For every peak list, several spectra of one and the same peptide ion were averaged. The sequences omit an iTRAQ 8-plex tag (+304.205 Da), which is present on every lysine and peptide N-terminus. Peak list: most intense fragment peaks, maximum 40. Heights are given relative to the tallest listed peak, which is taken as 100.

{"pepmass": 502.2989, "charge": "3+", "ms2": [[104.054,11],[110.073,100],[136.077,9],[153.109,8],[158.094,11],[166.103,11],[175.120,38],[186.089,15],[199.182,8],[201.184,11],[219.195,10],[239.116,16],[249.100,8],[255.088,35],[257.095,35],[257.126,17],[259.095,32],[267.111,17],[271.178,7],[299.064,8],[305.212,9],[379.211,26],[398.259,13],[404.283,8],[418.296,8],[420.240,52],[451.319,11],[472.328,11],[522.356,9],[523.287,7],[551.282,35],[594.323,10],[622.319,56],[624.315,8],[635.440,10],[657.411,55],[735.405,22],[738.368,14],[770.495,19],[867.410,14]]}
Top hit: DMALIGQALIR
Conf.: near certain
Modifications: only the fixed ones | Explained intensity: 47% | Backbone bonds with an ion: 7 of 10 | Protein match: D-alanyl-D-alanine carboxypeptidase DacA (dacA, P0AEB2) | Residues: 193-203 | Taxon: Escherichia coli
Fragment assignments: 104.054 immonium M, 158.094 y1-NH3, 175.120 y1, 186.089 internal GQ, 257.126 internal GQA, 271.178 y2-NH3, 305.212 intact tag, 420.240 b1, 472.328 y4, 523.287 a2, 551.282 b2, 594.323 a3, 622.319 b3, 657.411 y6, 735.405 b4, 770.495 y7

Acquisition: The biological material was derived from Escherichia coli. The method of fragmentation was HCD.